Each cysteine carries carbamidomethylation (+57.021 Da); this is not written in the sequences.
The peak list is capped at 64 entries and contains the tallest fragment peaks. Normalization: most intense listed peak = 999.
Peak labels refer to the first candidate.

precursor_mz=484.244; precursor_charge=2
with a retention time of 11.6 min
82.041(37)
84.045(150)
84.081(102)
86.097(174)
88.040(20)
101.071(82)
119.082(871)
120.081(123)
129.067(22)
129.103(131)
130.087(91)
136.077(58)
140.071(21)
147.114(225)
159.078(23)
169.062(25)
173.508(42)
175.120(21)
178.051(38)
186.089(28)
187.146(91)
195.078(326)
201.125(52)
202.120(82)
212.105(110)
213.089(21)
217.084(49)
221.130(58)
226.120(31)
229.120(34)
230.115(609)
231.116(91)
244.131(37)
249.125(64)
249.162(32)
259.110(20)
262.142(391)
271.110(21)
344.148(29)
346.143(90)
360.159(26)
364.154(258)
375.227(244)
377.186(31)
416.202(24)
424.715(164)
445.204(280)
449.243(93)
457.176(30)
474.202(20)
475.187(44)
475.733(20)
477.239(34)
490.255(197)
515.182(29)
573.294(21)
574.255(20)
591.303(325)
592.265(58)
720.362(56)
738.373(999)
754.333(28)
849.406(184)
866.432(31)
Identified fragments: y6 = 738.373, b2 = 230.115, y2 = 262.142, y5 = 591.303, internal-FTD = 364.154, y3 = 375.227, y1 = 147.114, y4 = 490.255, y7-NH3 = 849.406, imm(L/I) = 86.097, y7-H2O^2+ = 424.715, imm(Q-NH3) = 84.045, y1-H2O = 129.103, imm(F) = 120.081, b2-H2O = 212.105, imm(K-NH3) = 84.081, y1-NH3 = 130.087, internal-FT-H2O = 231.116, internal-FTD-H2O = 346.143, imm(Q) = 101.071, a2 = 202.120, internal-FT = 249.125, internal-FT-CO = 221.130, y6-H2O = 720.362, internal-DI-CO = 201.125, internal-TD = 217.084, y2-H2O = 244.131, internal-DI = 229.120, internal-FTDI = 477.239, y7 = 866.432, b3 = 377.186, internal-DID = 344.148, b3-NH3 = 360.159, b2-NH3 = 213.089, y5-H2O = 573.294, prec-NH3^2+ = 475.733, imm(D) = 88.040
Interpretation: TQFTDIDK
Confidence in the match: near certain
Backbone bonds with an ion: 7 of 7 | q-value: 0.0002 | Source protein: Transketolase 1 (TKL1, P23254) | Organism: Saccharomyces cerevisiae | Neutral mass: 966.473 Da

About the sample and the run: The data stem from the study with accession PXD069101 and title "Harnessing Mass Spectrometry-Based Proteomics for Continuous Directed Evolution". Taxonomy: Saccharomyces cerevisiae. Digestion enzyme: trypsin. Precursors were fragmented using HCD.